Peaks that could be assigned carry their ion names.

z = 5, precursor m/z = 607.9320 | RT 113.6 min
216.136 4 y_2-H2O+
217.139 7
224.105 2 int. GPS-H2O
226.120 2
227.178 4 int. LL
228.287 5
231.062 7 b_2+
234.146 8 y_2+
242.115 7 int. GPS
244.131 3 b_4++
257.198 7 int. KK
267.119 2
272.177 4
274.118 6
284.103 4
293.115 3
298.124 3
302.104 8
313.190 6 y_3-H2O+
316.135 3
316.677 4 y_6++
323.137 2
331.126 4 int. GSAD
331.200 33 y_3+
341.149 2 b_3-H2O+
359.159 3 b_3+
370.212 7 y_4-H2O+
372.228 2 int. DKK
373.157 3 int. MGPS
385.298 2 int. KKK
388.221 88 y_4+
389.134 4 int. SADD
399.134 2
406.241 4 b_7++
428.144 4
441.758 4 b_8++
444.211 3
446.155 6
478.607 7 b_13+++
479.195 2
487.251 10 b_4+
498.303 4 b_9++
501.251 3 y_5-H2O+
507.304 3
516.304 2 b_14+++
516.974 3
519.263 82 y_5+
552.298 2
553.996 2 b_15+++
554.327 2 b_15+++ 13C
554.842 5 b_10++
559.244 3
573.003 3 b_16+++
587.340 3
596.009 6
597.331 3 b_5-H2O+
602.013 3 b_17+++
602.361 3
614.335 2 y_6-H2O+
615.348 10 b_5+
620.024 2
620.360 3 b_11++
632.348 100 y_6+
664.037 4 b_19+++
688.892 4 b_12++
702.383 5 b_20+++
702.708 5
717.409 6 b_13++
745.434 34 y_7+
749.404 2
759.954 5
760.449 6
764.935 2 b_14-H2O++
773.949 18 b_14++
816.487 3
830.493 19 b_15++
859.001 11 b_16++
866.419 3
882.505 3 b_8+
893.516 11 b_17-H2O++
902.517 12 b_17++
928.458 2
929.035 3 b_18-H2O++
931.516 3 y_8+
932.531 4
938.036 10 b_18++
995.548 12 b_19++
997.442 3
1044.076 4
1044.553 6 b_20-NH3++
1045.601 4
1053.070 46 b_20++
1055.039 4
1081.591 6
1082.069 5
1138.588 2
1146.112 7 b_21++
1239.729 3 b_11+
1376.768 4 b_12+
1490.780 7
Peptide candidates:
  DDKKKPVALLMHGLLGSADDWLLMGPSK | 99%
PTMs: none
Error: +8.3 ppm
Intensity explained: 81%
Bond coverage: 24 of 27
Taxon: Bombyx mori
Measured neutral mass: 3034.624 Da
Stretches of unproven order: P6-V7, S27-K28

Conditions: This one is from Bombyx mori. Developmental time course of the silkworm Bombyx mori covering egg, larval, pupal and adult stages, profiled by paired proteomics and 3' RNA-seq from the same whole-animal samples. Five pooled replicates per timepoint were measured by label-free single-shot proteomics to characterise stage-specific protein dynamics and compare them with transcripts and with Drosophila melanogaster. The sample: material: whole animal; time: egg, freshly laid (white); stage: egg. The protein sample was treated with trypsin for digestion. Instrument: Orbitrap Exploris 480, HCD.